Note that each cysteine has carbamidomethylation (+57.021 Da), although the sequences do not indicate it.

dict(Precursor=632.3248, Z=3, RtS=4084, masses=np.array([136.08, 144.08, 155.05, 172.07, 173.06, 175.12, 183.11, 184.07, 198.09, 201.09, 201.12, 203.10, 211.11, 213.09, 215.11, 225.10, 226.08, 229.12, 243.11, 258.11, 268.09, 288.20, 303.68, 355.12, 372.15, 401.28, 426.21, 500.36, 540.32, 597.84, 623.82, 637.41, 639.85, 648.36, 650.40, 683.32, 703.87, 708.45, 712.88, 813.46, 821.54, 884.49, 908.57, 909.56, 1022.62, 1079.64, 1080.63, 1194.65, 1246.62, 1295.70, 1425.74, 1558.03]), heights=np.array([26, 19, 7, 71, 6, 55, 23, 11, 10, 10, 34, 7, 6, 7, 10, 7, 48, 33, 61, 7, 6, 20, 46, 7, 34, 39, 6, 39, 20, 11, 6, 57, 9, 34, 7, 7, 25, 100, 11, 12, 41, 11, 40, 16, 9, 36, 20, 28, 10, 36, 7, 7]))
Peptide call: NGAEVETDGNSLAHVILR
Confidence in the match: firm, 99%
PTMs: none
Chemical formula: C79H131N25O29
Calculated mass: 1893.9545 Da
Precursor mass error: -1.0 ppm
Intensity explained: 82%
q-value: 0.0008
Precursor neutral mass: 1893.953 Da
Specificity: one end was not made by the enzyme
Stretches of unproven order: N1-G2
Peak assignments: y6 at 708.45, b2 at 172.07, b3 at 243.11, y5 at 637.41, y1 at 175.12, b3-NH3 at 226.08, y7 at 821.54, y8 at 908.57, y3 at 401.28, y4 at 500.36, y10 at 1079.64, y12 at 1295.70, internal SL at 201.12, b4 at 372.15, y12++ at 648.36, internal EV at 229.12, y11 at 1194.65, y13-H2O++ at 703.87, internal SL-H2O at 183.11, y2 at 288.20, y10++ at 540.32, a2 at 144.08, y13++ at 712.88, y11++ at 597.84, internal AE at 201.09, a3 at 215.11, y12-NH3++ at 639.85, y9 at 1022.62, b4-NH3 at 355.12, b2-NH3 at 155.05, b3-H2O at 225.10, internal GAE at 258.11, internal EV-H2O at 211.11, internal DG at 173.06

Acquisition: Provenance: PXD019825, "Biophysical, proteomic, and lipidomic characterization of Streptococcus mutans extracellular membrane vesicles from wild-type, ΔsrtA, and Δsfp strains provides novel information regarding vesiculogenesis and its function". Sample origin: Streptococcus mutans serotype C. Sample conditions: material: cytoplasmic membrane; medium: Terleckyj defined medium; genotype: wild type. Digest: trypsin. Recorded on Q Exactive HF.